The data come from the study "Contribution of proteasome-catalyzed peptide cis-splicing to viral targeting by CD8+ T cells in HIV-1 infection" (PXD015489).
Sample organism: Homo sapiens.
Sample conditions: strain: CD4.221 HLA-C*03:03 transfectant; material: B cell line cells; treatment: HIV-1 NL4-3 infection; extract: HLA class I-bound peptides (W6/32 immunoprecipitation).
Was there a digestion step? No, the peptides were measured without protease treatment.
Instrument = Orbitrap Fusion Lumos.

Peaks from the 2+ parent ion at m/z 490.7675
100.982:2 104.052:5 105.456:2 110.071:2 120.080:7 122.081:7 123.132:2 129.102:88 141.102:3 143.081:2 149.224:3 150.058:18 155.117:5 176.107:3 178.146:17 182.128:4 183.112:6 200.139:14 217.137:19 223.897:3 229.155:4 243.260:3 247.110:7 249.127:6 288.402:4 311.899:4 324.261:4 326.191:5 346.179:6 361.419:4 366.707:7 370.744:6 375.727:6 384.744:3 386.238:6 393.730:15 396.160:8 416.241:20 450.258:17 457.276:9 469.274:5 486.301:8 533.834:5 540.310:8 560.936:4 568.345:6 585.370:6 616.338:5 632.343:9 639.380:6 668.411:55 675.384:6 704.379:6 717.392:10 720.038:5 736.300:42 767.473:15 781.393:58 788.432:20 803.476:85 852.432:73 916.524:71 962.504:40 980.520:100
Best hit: KATGKVM[+15.9949]VM
Probability correct: 99%
PTMs: oxidation on M7
Chemical formula: C41H77N11O12S2
Monoisotopic mass: 979.5195 Da
Error: +1.0 ppm
Matched intensity: 45%
Cleavages seen: 6 of 8
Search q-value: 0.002
From protein: LIM domain kinase 2 (LIMK2, P53671)
Protein positions: 351-359
Measured neutral mass: 979.520 Da
Stretches of unproven order: T3-K5
Interpreted peaks:
100.982 2 ?
104.052 5 Imm-M
105.456 2 ?
110.071 2 ?
120.080 7 ?
122.081 7 ?
123.132 2 ?
129.102 88 ?
141.102 3 ?
143.081 2 ?
149.224 3 ?
150.058 18 y1
155.117 5 ?
176.107 3 ?
178.146 17 ?
182.128 4 b2-18
183.112 6 b2-17
200.139 14 b2
217.137 19 ?
223.897 3 ?
229.155 4 ?
243.260 3 ?
247.110 7 ?
249.127 6 y2
288.402 4 ?
311.899 4 ?
324.261 4 ?
326.191 5 ?
346.179 6 internal-VM[+15.9949]V
361.419 4 ?
366.707 7 b7(2+)
370.744 6 ?
375.727 6 ?
384.744 3 ?
386.238 6 internal-TGKV
393.730 15 ?
396.160 8 y3
416.241 20 b8(2+)
450.258 17 ?
457.276 9 ?
469.274 5 b5-17
486.301 8 b5
533.834 5 ?
540.310 8 ?
560.936 4 ?
568.345 6 b6-17
585.370 6 b6
616.338 5 ?
632.343 9 ?
639.380 6 ?
668.411 55 b7-64
675.384 6 ?
704.379 6 ?
717.392 10 y7-64
720.038 5 ?
736.300 42 ?
767.473 15 b8-64
781.393 58 y7
788.432 20 y8-64
803.476 85 ?
852.432 73 y8
916.524 71 ?
962.504 40 ?
980.520 100 parent